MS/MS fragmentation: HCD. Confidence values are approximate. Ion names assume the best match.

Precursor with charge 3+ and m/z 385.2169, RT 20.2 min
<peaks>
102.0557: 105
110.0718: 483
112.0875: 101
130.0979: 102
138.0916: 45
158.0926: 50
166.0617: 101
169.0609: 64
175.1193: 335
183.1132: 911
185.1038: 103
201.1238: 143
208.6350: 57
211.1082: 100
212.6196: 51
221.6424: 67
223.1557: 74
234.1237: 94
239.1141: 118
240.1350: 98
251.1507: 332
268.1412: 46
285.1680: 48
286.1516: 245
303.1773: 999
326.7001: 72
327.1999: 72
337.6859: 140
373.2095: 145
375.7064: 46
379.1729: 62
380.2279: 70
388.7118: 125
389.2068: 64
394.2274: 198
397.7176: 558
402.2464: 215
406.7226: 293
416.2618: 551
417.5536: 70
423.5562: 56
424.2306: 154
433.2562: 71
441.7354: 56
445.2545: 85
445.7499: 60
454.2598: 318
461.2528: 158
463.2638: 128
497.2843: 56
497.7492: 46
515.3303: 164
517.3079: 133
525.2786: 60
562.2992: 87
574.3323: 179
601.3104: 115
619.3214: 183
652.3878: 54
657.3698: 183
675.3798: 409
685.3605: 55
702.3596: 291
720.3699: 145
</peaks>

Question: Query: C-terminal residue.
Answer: Arginine, i.e. R.

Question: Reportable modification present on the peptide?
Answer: No, none.

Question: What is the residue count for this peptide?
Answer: It has 10 residues.

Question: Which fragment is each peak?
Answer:
303.1773: y2
397.7176: y7-H2O++
416.2618: y3
110.0718: Imm-H
675.3798: y6
175.1193: y1
251.1507: int(IH)
454.2598: y8-H2O++
406.7226: y7++
286.1516: y2-NH3
619.3214: b6-H2O
657.3698: y6-H2O
574.3323: y5
461.2528: b4-H2O
720.3699: b7-H2O
373.2095: int(TGTL)
201.1238: a2
517.3079: y4
463.2638: y8++
239.1141: int(HT)
102.0557: a1
112.0875: Imm-R-NH3
211.1082: b2-H2O
240.1350: b4++
562.2992: b5-H2O
223.1557: int(IH-CO)
208.6350: y3++
158.0926: y1-NH3
285.1680: y2-H2O

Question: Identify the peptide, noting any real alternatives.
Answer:
1) EVIHTGTLQR	almost certain